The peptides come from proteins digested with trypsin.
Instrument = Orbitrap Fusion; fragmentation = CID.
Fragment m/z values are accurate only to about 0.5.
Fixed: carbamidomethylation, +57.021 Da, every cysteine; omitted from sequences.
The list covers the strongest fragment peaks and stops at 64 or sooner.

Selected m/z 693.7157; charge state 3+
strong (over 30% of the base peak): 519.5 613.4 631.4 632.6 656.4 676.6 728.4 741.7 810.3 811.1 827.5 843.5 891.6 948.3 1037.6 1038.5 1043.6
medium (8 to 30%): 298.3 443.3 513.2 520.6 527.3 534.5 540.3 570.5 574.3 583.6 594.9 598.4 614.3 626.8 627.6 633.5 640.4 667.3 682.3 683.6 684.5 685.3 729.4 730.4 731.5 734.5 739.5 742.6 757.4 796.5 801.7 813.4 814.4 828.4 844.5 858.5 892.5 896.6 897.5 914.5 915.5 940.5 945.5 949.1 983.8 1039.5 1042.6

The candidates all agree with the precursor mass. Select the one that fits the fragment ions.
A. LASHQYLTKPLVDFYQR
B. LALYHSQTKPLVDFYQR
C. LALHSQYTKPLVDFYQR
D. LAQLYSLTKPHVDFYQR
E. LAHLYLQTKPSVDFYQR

Select B (LALYHSQTKPLVDFYQR).

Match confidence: confident
Fragment ions:
  613.4 y4
  728.4 y5
  827.5 y6
  940.5 y7
  1037.6 y8
  519.5 y8²⁺
  583.6 y9²⁺
  741.7 y12²⁺
  810.3 y13²⁺
  891.6 y14²⁺
  948.3 y15²⁺
  632.6 y15³⁺
  983.8 y16²⁺
  656.4 y16³⁺
  298.3 b3
  598.4 b5
  813.4 b7
  914.5 b8
  1042.6 b9
  570.5 b10²⁺
  676.6 b12²⁺
  614.3 y4 iso1
  729.4 y5 iso1
  828.4 y6 iso1
  1038.5 y8 iso1